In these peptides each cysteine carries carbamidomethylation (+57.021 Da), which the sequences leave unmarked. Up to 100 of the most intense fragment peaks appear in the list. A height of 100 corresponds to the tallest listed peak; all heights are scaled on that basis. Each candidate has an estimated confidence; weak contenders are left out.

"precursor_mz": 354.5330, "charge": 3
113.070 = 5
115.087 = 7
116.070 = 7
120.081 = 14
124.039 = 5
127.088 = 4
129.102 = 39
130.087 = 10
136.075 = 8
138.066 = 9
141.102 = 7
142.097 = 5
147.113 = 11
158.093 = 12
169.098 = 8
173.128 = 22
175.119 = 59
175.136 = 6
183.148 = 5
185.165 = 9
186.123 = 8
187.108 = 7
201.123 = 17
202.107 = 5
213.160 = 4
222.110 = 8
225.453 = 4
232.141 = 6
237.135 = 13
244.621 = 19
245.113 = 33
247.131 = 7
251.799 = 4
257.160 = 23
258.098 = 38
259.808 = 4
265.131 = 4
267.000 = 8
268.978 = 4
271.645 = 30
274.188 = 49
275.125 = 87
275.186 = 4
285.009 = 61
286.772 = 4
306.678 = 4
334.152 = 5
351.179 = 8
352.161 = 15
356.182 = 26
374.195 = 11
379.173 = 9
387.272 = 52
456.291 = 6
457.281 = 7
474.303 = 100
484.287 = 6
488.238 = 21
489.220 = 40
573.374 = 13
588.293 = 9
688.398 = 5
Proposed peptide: HHVN(deam)VSLVR (near certain, 99%)
Mods: deamidation on N4 | Molecular formula: C46H76N16O13 | Calculated mass: 1060.5778 Da | Cleavages seen: 7 of 8 | From protein: Branched-chain-amino-acid aminotransferase (ilvE, Q1LR47) | Position in protein: 150-158 | Observed mass: 1060.577 Da
Marked peaks: y4 at 474.303, b2 at 275.125, y1 at 175.119, y3 at 387.272, y2 at 274.188, b4 at 489.220, b4++ at 245.113, b3-H2O at 356.182, y2-NH3 at 257.160, internal SL-CO at 173.128, internal SL at 201.123, internal HVN(deam) at 352.161, internal HV at 237.135, y5 at 573.374, y1-NH3 at 158.093, b3 at 374.195, b2++ at 138.066, b5 at 588.293, internal LV-CO at 185.165, internal VS-H2O at 169.098, internal VS at 187.108, a2 at 247.131, y4-NH3 at 457.281, y4-H2O at 456.291, y6 at 688.398, internal LV at 213.160

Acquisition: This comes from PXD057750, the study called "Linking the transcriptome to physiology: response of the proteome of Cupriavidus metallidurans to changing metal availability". Material from Cupriavidus metallidurans CH34 was analysed. The sample: medium: Tris-buffered mineral salt medium with sodium gluconate. Digest: trypsin. Setup: Orbitrap Exploris 480, HCD.